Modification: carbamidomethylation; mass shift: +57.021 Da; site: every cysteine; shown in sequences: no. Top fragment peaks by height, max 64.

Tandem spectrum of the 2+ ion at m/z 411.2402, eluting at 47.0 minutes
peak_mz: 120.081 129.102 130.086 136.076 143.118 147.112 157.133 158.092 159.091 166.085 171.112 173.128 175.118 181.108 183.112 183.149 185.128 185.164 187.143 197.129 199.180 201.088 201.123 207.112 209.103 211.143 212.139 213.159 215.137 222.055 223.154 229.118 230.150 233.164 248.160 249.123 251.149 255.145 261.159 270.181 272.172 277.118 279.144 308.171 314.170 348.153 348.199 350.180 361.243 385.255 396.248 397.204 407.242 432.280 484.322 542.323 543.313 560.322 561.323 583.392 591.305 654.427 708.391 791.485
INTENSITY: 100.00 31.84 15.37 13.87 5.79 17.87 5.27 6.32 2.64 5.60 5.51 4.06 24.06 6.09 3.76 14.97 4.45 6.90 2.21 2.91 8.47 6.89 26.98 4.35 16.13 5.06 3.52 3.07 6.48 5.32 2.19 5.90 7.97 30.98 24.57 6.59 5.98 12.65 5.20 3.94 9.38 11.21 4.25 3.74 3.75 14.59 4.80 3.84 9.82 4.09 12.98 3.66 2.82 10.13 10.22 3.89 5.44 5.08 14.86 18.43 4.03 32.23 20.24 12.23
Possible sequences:
  LFEALTK (very high)
PTMs: none; Chemical formula: C39H64N8O11; Calculated monoisotopic mass: 820.4695 Da; Error: -4.4 ppm; Neutral mass: 820.466 Da; Residues whose order the peaks leave open: none
Fragment matches:
imm F	120.081
y1-H2O	129.102
a2	233.164
y2	248.160
y6	708.391
y1	147.112
y1-NH3	130.086
y5	561.323
internal FEA	348.153
y4	432.280
y3	361.243
y2-H2O	230.150
y5-H2O	543.313
b2	261.159
internal EAL	314.170

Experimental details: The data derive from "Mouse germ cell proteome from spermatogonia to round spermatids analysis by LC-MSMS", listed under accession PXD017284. Sample from Mus musculus. Digest: trypsin. MS2 spectra: HCD, acquired on Q Exactive HF.